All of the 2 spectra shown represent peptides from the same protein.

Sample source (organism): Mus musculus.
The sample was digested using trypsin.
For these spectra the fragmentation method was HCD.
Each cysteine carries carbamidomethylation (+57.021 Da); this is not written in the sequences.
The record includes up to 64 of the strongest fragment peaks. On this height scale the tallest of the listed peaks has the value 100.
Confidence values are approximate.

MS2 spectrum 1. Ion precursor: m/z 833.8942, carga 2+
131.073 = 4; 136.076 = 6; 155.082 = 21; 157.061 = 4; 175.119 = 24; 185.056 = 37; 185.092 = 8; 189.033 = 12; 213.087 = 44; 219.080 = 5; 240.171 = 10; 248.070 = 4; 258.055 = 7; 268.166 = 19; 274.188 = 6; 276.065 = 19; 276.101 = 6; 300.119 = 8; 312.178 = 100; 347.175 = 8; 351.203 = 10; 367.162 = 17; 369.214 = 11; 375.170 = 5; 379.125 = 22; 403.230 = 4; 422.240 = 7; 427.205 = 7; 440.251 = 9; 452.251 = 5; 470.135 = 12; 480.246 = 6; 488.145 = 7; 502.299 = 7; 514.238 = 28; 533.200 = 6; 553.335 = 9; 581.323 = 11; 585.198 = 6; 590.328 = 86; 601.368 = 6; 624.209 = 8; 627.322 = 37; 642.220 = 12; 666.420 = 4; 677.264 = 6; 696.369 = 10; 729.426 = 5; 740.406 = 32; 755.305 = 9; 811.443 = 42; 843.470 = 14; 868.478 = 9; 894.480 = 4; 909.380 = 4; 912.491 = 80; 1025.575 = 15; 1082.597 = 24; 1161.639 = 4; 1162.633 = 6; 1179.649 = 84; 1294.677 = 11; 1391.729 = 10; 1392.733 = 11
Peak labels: y_1 at 175.119; y_2 at 312.178; y_3 at 427.205; y_4 at 514.238; y_5 at 627.322; y_6 at 740.406; y_7 at 811.443; y_8 at 912.491; y_9 at 1025.575; y_10 at 1082.597; y_11 at 1179.649; y_11²⁺ at 590.328; y_12 at 1294.677; y_13 at 1391.729; y_13²⁺ at 696.369; b_1 at 189.033; b_2 at 276.065; b_4 at 488.145; b_5 at 585.198; b_6 at 642.220; b_7 at 755.305; y_8-H2O at 894.480; y_11-H2O at 1161.639; y_11-NH3 at 1162.633; y_11-H2O²⁺ at 581.323; b_2-H2O at 258.055; b_4-H2O at 470.135; b_6-H2O at 624.209; b_9-H2O at 909.380; a_2 at 248.070; int PG at 155.082; int SP at 185.092; int PD at 213.087; int PGL at 268.166; int SPD at 300.119; int PDPG at 367.162; int PGLT at 369.214; int PGLTA at 440.251; int PDPGL at 480.246; int PGLTAL at 553.335; y_13 iso1 at 1392.733
What it could be:
  (+27.99)-CSPDPGLTALLSDHR | 0.85
  CS(+27.99)PDPGLTALLSDHR | 0.05
The fragments leave the site open.

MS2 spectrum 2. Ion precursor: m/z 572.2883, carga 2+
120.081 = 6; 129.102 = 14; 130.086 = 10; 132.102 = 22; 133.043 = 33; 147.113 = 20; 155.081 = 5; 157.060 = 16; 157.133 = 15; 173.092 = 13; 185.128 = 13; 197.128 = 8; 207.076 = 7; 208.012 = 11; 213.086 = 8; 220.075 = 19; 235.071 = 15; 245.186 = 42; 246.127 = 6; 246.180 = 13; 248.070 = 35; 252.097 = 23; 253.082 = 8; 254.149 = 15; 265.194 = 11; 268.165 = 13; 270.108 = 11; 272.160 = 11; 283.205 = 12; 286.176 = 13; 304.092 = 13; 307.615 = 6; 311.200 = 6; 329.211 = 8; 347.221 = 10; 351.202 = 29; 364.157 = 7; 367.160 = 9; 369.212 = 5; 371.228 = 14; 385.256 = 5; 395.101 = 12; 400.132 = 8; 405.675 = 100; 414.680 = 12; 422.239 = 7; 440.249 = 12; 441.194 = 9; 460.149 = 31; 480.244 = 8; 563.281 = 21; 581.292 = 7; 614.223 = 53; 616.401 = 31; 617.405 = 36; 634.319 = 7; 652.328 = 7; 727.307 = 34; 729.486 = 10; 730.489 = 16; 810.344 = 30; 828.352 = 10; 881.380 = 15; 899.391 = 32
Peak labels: y_1 at 132.102; y_2 at 245.186; b_2 at 248.070; b_4 at 460.149; b_6 at 614.223; b_7 at 727.307; b_8 at 828.352; b_9 at 899.391; b_8-H2O at 810.344; b_9-H2O at 881.380; a_1 at 133.043; a_2 at 220.075; precursor-H2O²⁺ at 563.281; int GLT-H2O at 254.149; int PGL at 268.165; int DPG at 270.108; int GLT at 272.160; int LTA at 286.176; int PDPG at 367.160; int PGLT at 369.212; int PGLTA at 440.249; int PDPGL at 480.244; int PDPGLT at 581.292
What it could be:
  CSPDPGLTALL | 0.99

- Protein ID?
  Hemopexin (Hpx, Q91X72).

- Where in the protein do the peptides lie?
  CSPDPGLTALL (255-265), CSPDPGLTALLSDHR (255-269).

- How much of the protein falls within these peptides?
  15 of 460 amino acid residues (3%).